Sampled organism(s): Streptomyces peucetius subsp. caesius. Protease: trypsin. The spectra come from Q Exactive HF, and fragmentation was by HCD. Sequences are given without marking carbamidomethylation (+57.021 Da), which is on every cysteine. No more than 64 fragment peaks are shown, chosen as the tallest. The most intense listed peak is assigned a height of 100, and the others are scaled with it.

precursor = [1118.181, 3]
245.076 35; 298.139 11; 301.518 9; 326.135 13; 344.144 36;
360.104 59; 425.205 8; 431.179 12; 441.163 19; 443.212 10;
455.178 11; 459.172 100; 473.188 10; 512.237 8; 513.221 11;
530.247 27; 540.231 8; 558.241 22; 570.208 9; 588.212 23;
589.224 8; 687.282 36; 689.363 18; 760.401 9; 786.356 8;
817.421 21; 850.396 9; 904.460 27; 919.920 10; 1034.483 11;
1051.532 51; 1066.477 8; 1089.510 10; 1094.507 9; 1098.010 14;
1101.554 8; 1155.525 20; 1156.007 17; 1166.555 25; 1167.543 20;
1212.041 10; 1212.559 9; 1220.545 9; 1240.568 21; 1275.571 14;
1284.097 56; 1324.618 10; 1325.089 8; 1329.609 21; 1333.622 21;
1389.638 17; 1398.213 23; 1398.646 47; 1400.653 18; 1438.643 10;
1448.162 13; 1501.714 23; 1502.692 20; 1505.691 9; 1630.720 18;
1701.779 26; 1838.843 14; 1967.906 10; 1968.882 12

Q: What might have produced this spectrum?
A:
#1 VDEDVEVSGIDQVEHAETAYDFSGAGGGAGSRK (99%)

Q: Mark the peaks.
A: 245.076: internal-DE, 326.135: b3-18, 344.144: b3, 360.104: internal-DED, 431.179: a4, 441.163: b4-18, 443.212: internal-DVEV, 459.172: b4, 473.188: internal-EDVE, 530.247: a5, 540.231: b5-18, 558.241: b5, 687.282: b6, 689.363: y8, 760.401: y9, 786.356: b7, 817.421: y10, 904.460: y11, 919.920: y19^2+, 1034.483: y12-17, 1051.532: y12, 1089.510: y22-17^2+, 1098.010: y22^2+, 1155.525: y23^2+, 1166.555: y13, 1212.041: y24^2+, 1240.568: y25^2+, 1275.571: y26-17^2+, 1284.097: y26^2+, 1324.618: y27-18^2+, 1325.089: y27-17^2+, 1329.609: y14, 1333.622: y27^2+, 1389.638: y28-17^2+, 1400.653: y15, 1501.714: y16, 1630.720: y17, 1701.779: y18, 1838.843: y19, 1967.906: y20

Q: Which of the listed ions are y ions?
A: y8, y9, y10, y11, y12, y13, y14, y15, y16, y17, y18, y19, y20, y22, y23, y24, y25, y26 and y27.